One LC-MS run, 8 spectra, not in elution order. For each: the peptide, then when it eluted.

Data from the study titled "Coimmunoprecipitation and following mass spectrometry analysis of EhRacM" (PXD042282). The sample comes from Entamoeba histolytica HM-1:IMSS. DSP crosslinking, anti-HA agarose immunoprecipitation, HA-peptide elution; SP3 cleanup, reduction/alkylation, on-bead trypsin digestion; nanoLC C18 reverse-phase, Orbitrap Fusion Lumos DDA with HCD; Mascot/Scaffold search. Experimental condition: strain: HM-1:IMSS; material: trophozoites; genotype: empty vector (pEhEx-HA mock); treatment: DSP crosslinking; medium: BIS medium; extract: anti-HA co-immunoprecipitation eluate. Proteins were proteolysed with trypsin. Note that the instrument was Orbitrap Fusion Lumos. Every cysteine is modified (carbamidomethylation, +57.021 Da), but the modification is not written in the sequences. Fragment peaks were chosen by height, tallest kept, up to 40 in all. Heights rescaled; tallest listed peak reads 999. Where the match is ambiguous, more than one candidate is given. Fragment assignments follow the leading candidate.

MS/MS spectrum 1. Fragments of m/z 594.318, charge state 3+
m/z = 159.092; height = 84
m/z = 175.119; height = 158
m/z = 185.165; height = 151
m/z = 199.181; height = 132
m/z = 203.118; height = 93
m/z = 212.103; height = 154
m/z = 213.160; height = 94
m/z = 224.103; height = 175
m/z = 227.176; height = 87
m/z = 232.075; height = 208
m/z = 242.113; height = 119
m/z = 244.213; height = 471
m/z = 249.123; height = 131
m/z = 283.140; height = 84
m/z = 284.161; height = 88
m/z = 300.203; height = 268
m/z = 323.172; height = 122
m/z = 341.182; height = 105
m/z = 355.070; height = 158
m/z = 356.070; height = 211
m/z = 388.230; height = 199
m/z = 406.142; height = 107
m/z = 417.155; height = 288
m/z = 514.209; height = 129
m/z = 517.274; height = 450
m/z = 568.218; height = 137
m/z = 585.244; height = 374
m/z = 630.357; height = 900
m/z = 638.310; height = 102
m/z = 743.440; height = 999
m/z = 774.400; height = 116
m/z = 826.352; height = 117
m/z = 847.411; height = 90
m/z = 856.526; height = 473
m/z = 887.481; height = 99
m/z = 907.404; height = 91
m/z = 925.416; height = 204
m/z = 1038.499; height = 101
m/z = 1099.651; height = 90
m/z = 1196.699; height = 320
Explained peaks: y1+ +R at 175.119 | y3+ +NV at 388.230 | y4+ +E at 517.274 | y5+ +L at 630.357 | y6+ +L at 743.440 | y7+ +I at 856.526 | y10+ +GSV at 1099.651 | y11+ +P at 1196.699 | b2+ +AC at 232.075 | b4+ +AN at 417.155 | b5+ +P at 514.209 | b6+ +A at 585.244 | b9+ +PGS at 826.352 | b10+ +V at 925.416 | b11+ +I at 1038.499 | b6-NH3+ at 568.218 | b10-H2O+ at 907.404 | internal VI-CO at 185.165 | internal IL-CO at 199.181 | internal NP at 212.103 | internal VI at 213.160 | internal PGS-H2O at 224.103 | internal IL at 227.176 | internal PGS at 242.113 | internal ANP at 283.140 | internal PAPG at 323.172 | internal PGSV at 341.182
Possible sequences:
- ACANPAPGSVILLENVR (almost certain)
Retention time: 68.1 min

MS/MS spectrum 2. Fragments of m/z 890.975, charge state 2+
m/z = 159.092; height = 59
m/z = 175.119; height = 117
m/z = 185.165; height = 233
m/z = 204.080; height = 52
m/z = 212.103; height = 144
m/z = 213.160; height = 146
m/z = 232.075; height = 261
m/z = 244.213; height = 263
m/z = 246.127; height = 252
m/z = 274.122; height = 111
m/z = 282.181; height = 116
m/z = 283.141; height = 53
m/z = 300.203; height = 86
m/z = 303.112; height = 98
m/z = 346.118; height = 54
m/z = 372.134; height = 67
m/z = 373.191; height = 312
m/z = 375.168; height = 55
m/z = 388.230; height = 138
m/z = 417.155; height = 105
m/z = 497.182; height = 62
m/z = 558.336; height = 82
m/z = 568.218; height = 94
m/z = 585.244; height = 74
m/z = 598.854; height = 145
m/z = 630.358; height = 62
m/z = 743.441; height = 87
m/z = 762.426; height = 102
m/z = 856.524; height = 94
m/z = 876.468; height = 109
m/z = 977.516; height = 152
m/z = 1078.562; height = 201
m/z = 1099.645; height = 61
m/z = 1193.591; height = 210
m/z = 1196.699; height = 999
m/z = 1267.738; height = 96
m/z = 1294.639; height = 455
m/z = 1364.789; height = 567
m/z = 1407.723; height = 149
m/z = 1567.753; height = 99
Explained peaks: y1+ +R at 175.119 | y3+ +NV at 388.230 | y5+ +LE at 630.358 | y6+ +L at 743.441 | y7+ +I at 856.524 | y10+ +GSV at 1099.645 | y11+ +P at 1196.699 | y11++ at 598.854 | y12+ +A at 1267.738 | y13+ +P at 1364.789 | b2+ +AC at 232.075 | b3+ +A at 303.112 | b4+ +N at 417.155 | b6+ +PA at 585.244 | b5-NH3+ at 497.182 | b6-NH3+ at 568.218 | a2+ at 204.080 | internal NP at 212.103 | internal ANP at 283.141 | internal CAN at 346.118
Possible sequences:
- ACANPAPGSVILLENVR (almost certain)
Likely interfering peptide: LVCITDTTNGFAVNVR, charge 2, m/z 890.46; its peaks: b2+ at 213.160 | b3+ at 373.191 | y5+ at 558.336 | y7+ at 762.426 | y8+ at 876.468 | y9+ at 977.516 | y10+ at 1078.562 | y11+ at 1193.591 | y12+ at 1294.639 | y13+ at 1407.723 | y14+ at 1567.753
Retention time: 68.4 min

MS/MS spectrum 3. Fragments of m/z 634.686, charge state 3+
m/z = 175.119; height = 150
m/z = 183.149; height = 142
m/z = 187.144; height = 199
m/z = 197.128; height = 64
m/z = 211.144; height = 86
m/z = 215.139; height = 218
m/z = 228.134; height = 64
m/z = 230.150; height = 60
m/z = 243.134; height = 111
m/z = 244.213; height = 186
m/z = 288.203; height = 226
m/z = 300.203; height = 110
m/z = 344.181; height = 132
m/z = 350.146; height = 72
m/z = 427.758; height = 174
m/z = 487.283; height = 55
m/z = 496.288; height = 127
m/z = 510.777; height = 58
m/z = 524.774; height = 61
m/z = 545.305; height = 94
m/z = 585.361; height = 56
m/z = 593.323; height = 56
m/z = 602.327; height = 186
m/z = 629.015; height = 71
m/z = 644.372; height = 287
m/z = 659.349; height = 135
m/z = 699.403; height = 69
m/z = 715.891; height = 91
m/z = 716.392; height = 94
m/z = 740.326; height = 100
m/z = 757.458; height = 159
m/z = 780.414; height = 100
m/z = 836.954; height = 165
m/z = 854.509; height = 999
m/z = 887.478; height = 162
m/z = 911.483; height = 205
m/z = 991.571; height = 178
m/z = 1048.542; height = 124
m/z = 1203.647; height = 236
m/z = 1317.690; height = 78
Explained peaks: y1+ +R at 175.119 | y2+ +L at 288.203 | y4+ +QE at 545.305 | y5+ +V at 644.372 | y6+ +I at 757.458 | y7+ +P at 854.509 | y7++ at 427.758 | y8+ +H at 991.571 | y8++ at 496.288 | y10+ +PD at 1203.647 | y10++ at 602.327 | y11+ +N at 1317.690 | y11++ at 659.349 | y12++ +I at 715.891 | y13++ +E at 780.414 | y14++ +L at 836.954 | y15++ +T at 887.478 | b2+ +KT at 230.150 | b5+ +LEI at 585.361 | b6+ +N at 699.403 | b8+ +PD at 911.483 | b9+ +H at 1048.542 | b9++ at 524.774 | y8-H2O++ at 487.283 | y10-H2O++ at 593.323 | prec-NH3+++ at 629.015 | internal PI-CO at 183.149 | internal TL-CO at 187.144 | internal TL-H2O at 197.128 | internal PI at 211.144 | internal TL at 215.139 | internal IN at 228.134 | internal LE at 243.134 | internal TLE at 344.181 | internal PDH at 350.146 | y12++ isotope at 716.392
Possible sequences:
- KTLEINPDHPIVQELR (almost certain)
Retention time: 53.9 min

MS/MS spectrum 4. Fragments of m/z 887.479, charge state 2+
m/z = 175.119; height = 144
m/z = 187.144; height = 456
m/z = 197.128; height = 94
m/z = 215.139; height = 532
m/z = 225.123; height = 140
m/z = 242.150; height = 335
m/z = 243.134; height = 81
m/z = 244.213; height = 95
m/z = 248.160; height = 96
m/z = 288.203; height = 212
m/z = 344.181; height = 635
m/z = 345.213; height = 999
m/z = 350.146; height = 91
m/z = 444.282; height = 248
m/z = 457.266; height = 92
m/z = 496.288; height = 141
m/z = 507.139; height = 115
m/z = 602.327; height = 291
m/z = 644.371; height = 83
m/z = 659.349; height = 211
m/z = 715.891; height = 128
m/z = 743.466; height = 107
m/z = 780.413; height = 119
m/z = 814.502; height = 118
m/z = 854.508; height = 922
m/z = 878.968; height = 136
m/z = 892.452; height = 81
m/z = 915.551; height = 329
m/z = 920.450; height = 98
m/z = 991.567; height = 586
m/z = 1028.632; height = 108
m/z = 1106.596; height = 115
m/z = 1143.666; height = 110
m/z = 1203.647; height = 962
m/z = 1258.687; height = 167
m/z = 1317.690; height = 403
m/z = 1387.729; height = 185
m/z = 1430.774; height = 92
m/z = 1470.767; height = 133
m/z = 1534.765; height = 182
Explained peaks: y1+ +R at 175.119 | y2+ +L at 288.203 | y5+ +VQE at 644.371 | y7+ +PI at 854.508 | y8+ +H at 991.567 | y8++ at 496.288 | y9+ +D at 1106.596 | y10+ +P at 1203.647 | y10++ at 602.327 | y11+ +N at 1317.690 | y11++ at 659.349 | y12+ +I at 1430.774 | y12++ at 715.891 | y13++ +E at 780.413 | b2+ +TL at 215.139 | b3+ +E at 344.181 | b4+ +I at 457.266 | b8+ at 920.450 | b2-H2O+ at 197.128 | a2+ at 187.144 | a8+ at 892.452 | prec-NH3++ at 878.968 | internal LE-H2O at 225.123 | internal LE at 243.134 | internal PDH at 350.146
Possible sequences:
- TLEINPDHPIVQELR (almost certain)
Likely interfering peptide: LQM(+15.99)EDDITASVIVPTK, charge 2, m/z 888.46; its peaks: b2+ at 242.150 | y2+ at 248.160 | y3+ at 345.213 | y4+ at 444.282 | y7+ at 743.466 | y8+ at 814.502 | y9+ at 915.551 | y10+ at 1028.632 | y11+ at 1143.666 | y12+ at 1258.687 | y13+ at 1387.729 | y14+ at 1534.765
Retention time: 60.8 min

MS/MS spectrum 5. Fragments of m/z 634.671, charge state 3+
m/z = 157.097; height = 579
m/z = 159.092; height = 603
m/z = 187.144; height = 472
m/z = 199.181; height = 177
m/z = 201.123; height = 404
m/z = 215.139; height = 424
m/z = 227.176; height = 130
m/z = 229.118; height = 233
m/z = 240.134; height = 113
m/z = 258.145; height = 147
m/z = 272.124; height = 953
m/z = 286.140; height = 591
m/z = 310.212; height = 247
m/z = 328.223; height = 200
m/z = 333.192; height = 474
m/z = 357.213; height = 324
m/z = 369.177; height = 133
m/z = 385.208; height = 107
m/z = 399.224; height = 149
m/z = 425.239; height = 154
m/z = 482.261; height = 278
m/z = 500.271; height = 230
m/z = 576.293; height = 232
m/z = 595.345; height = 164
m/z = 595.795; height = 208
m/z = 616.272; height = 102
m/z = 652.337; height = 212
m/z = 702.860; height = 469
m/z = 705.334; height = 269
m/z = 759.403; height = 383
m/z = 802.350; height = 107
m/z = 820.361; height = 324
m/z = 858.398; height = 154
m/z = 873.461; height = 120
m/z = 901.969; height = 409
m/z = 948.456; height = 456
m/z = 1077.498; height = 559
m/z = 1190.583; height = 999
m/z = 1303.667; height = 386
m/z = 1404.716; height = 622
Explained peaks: y2+ +WK at 333.192 | y4+ +GW at 576.293 | y5+ +E at 705.334 | y6+ +D at 820.361 | y7+ +K at 948.456 | y8+ +E at 1077.498 | y9+ +L at 1190.583 | y9++ at 595.795 | y10+ +I at 1303.667 | y10++ at 652.337 | y11+ +T at 1404.716 | y11++ at 702.860 | y12++ +I at 759.403 | y14++ +DI at 873.461 | y15++ +G at 901.969 | b2+ +VG at 157.097 | b3+ +D at 272.124 | b4+ +I at 385.208 | y6-H2O+ at 802.350 | a4+ at 357.213 | internal IT-CO at 187.144 | internal II-CO at 199.181 | internal DI-CO at 201.123 | internal IT at 215.139 | internal II at 227.176 | internal DI at 229.118 | internal EK-H2O at 240.134 | internal EK at 258.145 | internal GDI at 286.140 | internal IIT-H2O at 310.212 | internal IIT at 328.223 | internal GDII at 399.224 | imm(W) at 159.092
Possible sequences:
- VGDIITILEKDEGWWK (almost certain)
Retention time: 85.9 min

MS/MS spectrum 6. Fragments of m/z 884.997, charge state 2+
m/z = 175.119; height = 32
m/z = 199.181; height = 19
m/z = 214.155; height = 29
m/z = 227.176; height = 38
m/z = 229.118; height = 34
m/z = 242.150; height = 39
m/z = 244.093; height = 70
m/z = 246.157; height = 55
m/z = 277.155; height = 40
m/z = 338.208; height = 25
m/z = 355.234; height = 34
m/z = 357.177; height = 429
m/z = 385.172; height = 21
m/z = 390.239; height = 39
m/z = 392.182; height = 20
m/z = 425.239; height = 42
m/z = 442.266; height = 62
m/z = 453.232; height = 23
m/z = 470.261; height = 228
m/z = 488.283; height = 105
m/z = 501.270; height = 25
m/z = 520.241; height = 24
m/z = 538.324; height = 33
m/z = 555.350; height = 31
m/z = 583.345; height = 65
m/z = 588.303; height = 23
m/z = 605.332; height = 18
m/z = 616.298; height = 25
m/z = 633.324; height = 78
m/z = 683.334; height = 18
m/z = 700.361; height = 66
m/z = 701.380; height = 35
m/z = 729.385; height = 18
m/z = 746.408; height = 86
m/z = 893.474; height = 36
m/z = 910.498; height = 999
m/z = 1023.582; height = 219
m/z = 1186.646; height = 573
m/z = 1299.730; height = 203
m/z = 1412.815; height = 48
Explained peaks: y1+ +R at 175.119 | y2+ +A at 246.157 | y4+ +LE at 488.283 | y6+ +PD at 700.361 | y8+ +PL at 910.498 | y9+ +I at 1023.582 | y10+ +Y at 1186.646 | y11+ +I at 1299.730 | y12+ +L at 1412.815 | b2+ +LD at 229.118 | b3+ +Q at 357.177 | b4+ +L at 470.261 | b5+ +I at 583.345 | b6+ +Y at 746.408 | y6-NH3+ at 683.334 | y8-NH3+ at 893.474 | b4-NH3+ at 453.232 | b6-NH3+ at 729.385 | a4+ at 442.266 | a5+ at 555.350 | internal LI-CO at 199.181 | internal QL-CO at 214.155 | internal LI at 227.176 | internal QL at 242.150 | internal DQ at 244.093 | internal IY at 277.155 | internal QLI at 355.234 | internal LIY at 390.239
Possible sequences:
- LDQLIYIPLPDLEAR (almost certain)
Retention time: 86.8 min

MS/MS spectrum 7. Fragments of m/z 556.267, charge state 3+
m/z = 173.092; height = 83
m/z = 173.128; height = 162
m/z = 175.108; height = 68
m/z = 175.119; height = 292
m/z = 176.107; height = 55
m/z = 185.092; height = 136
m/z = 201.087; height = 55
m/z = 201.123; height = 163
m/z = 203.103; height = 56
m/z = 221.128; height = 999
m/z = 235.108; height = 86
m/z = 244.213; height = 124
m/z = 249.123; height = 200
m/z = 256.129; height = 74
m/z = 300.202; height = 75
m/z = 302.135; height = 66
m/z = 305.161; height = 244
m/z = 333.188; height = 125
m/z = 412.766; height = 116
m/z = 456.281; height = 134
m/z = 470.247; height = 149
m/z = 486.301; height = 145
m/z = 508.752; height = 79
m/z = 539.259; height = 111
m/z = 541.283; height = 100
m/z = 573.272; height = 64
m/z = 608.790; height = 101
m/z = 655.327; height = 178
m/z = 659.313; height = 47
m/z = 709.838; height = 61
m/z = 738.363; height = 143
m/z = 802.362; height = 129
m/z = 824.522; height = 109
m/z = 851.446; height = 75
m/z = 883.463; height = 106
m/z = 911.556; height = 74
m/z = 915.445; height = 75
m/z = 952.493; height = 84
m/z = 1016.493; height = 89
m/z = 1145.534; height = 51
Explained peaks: y1+ +R at 175.119 | y3+ +SA at 333.188 | y4+ +H at 470.247 | y5+ +A at 541.283 | y6+ +N at 655.327 | y7+ +M(+15.99) at 802.362 | y8+ +L at 915.445 | y9+ +T at 1016.493 | y9++ at 508.752 | y10+ +E at 1145.534 | y10++ at 573.272 | y11++ +A at 608.790 | y12++ +T at 659.313 | y13++ +T at 709.838 | b2+ +TF at 249.123 | y7-CH4SO+ at 738.363 | y8-CH4SO+ at 851.446 | y9-CH4SO+ at 952.493 | a2+ at 221.128 | internal TA at 173.092 | internal TT-CO at 175.108 | internal TT-H2O at 185.092 | internal AE at 201.087 | internal TT at 203.103 | internal TAE at 302.135
Possible sequences:
- TFTTAETLM(+15.99)NAHSAR (almost certain)
Retention time: 39.9 min

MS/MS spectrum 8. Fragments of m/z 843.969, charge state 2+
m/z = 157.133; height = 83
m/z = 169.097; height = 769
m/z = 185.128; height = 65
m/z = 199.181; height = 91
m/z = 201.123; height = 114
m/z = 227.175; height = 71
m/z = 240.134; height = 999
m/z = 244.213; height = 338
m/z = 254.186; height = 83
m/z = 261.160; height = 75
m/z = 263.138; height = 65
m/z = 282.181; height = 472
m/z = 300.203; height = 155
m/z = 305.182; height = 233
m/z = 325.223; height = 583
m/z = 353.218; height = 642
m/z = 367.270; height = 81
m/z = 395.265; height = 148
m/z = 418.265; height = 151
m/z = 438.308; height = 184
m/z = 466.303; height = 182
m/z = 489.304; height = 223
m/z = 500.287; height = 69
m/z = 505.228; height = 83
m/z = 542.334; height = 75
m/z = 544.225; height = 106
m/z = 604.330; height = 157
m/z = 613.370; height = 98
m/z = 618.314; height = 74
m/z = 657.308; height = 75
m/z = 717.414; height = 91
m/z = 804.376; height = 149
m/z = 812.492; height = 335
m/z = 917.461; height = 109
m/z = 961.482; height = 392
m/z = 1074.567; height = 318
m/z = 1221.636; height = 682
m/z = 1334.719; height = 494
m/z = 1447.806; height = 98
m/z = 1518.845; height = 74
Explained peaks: y3+ +GTK at 305.182 | y4+ +I at 418.265 | y5+ +A at 489.304 | y6+ +D at 604.330 | y7+ +I at 717.414 | y9+ +DE at 961.482 | y10+ +I at 1074.567 | y11+ +F at 1221.636 | y12+ +I at 1334.719 | y13+ +I at 1447.806 | y14+ +A at 1518.845 | b2+ +AP at 169.097 | b3+ +A at 240.134 | b4+ +I at 353.218 | b5+ +I at 466.303 | b6+ +F at 613.370 | a4+ at 325.223 | a5+ at 438.308 | internal AI-CO at 157.133 | internal AI at 185.128 | internal II-CO at 199.181 | internal II at 227.175 | internal IF at 261.160 | internal PAI at 282.181 | internal PAII at 395.265 | internal FIDE at 505.228 | internal PAIIF at 542.334
Possible sequences:
- APAIIFIDEIDAIGTK (almost certain)
Retention time: 86.4 min